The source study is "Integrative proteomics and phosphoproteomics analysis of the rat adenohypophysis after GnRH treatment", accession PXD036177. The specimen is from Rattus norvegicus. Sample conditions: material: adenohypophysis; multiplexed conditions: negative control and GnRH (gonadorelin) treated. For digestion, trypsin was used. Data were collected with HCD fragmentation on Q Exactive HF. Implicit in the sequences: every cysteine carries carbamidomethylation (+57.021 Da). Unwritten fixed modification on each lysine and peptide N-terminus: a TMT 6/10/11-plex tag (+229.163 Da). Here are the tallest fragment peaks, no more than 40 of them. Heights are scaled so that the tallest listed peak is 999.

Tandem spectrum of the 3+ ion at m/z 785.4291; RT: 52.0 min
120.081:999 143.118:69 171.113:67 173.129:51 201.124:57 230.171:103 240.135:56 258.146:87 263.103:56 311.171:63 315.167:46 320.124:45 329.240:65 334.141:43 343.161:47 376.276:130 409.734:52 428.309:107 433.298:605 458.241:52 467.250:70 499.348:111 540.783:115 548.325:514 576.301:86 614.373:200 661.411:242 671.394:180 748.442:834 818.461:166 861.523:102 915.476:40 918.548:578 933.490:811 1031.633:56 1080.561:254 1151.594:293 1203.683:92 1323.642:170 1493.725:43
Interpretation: VVADGFDFAN[Deamidated]GIGISLDGK (prob. 0.95)
Precursor mass error: +3.5 ppm | Bonds covered: 17 of 18 | Observed mass: 2353.265 Da
Annotated peaks:
  120.08 immonium F
  143.12 int. VA-CO
  171.11 int. VA
  173.13 int. IS-CO
  201.12 int. IS
  230.17 whole tag
  240.14 int. GIS-H2O
  258.15 int. GIS
  263.10 int. FD
  320.12 int. DGF
  329.24 b1
  334.14 int. DFA
  343.16 int. VADG
  376.28 y1
  428.31 b2
  433.30 y2
  499.35 b3
  548.33 y3
  614.37 b4
  661.41 y4
  671.39 b5
  748.44 y5
  818.46 b6
  861.52 y6
  915.48 b7-H2O
  918.55 y7
  933.49 b7
  1031.63 y8
  1080.56 b8
  1151.59 b9
  1203.68 y10
  1323.64 b11